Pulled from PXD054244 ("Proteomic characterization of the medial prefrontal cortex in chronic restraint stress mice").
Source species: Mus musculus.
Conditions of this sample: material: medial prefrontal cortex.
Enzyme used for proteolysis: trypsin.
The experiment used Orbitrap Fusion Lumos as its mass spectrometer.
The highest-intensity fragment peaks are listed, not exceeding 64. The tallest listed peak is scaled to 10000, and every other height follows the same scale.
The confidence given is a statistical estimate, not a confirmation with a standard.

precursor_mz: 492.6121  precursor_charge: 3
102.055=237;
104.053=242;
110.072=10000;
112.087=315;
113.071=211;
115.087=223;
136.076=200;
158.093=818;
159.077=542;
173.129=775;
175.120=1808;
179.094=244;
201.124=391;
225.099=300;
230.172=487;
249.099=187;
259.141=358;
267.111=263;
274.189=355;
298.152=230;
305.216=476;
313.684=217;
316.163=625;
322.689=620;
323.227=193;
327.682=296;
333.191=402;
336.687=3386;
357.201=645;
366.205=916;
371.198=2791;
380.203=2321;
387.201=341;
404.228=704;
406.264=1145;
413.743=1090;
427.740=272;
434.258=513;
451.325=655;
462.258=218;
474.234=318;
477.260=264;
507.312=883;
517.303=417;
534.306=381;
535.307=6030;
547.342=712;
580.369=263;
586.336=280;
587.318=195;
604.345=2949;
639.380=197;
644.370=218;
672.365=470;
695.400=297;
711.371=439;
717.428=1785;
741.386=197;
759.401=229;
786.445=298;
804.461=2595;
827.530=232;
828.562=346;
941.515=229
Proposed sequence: (+304.21)-TEHSLLSAGTR (99%)
Mods: a TMTpro tag on the N-terminus
Calculated mass: 1474.8064 Da
Precursor error: +5.4 ppm
Matched intensity: 81%
Bond coverage: 8 of 10
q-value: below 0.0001
Order taken from the database: L6-S7, G9-T10
Annotation:
* 102.055 = imm. E
* 110.072 = imm. H
* 112.087 = imm. R-NH3
* 158.093 = y1-NH3
* 159.077 = internal-SA
* 173.129 = internal-SL-CO
* 175.120 = y1
* 201.124 = internal-SL
* 225.099 = internal-HS
* 249.099 = internal-EH-H2O
* 259.141 = y2-NH3
* 267.111 = internal-EH
* 305.216 = intact tag
* 316.163 = y3-NH3
* 327.682 = b3-H2O++
* 333.191 = y3
* 336.687 = b3++
* 371.198 = b4-H2O++
* 380.203 = b4++
* 387.201 = y4-NH3
* 404.228 = y4
* 406.264 = b1
* 427.740 = b5-H2O++
* 462.258 = y9-H2O++
* 474.234 = y5-NH3
* 507.312 = a2
* 535.307 = b2
* 586.336 = y6-H2O
* 587.318 = y6-NH3
* 604.345 = y6
* 644.370 = a3
* 672.365 = b3
* 717.428 = y7
* 741.386 = b4-H2O
* 759.401 = b4
* 786.445 = y8-H2O
* 804.461 = y8
* 941.515 = y9